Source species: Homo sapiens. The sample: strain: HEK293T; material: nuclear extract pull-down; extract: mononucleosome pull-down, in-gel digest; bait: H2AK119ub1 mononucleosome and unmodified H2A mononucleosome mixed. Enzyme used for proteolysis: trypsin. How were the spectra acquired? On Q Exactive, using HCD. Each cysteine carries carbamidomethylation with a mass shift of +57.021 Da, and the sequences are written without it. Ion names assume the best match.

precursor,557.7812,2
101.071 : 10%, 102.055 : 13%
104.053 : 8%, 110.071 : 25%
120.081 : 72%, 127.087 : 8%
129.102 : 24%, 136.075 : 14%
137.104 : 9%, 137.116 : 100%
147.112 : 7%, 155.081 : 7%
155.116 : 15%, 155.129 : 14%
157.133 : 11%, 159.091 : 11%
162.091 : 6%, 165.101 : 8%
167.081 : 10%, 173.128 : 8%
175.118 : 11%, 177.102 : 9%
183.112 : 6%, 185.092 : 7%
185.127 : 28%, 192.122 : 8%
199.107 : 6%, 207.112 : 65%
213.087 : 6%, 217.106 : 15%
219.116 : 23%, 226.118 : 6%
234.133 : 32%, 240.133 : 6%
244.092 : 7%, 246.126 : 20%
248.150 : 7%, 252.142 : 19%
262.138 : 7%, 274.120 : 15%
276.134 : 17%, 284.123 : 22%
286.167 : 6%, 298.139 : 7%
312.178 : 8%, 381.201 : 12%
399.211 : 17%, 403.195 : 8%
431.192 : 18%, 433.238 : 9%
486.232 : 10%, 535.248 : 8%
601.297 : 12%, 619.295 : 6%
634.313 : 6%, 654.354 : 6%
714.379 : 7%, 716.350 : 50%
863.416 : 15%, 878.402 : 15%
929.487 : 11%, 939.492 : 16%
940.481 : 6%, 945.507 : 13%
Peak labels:
155.129  y1+ +K(+8)
286.167  y2+ +M
433.238  y3+ +F
619.295  y5+ +GE
716.350  y6+ +P
863.416  y7+ +F
252.142  b2+ +DK(+8)
399.211  b3+ +F
137.116  y1-H2O+
601.297  y5-H2O+
234.133  b2-H2O+
381.201  b3-H2O+
284.123  int. PGE
431.192  int. FPGE
102.055  imm(E)
104.053  imm(M)
120.081  imm(F)
Proposed sequence: DK(+8)FPGEFMK(+8) [99%]
Modified residues: a heavy SILAC label on K2 and a heavy SILAC label on K9 | Elemental formula: C39[13C]12H75N7[15N]4O14S | Calculated monoisotopic mass: 1113.5500 Da | Precursor error: -1.9 ppm | Intensity explained: 43% | Bond coverage: 6 of 8 | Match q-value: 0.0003 | Protein match: FACT complex subunit SPT16 (SUPT16H, Q9Y5B9) | Residues: 140-148 | Stretches of unproven order: D1-K2, G5-E6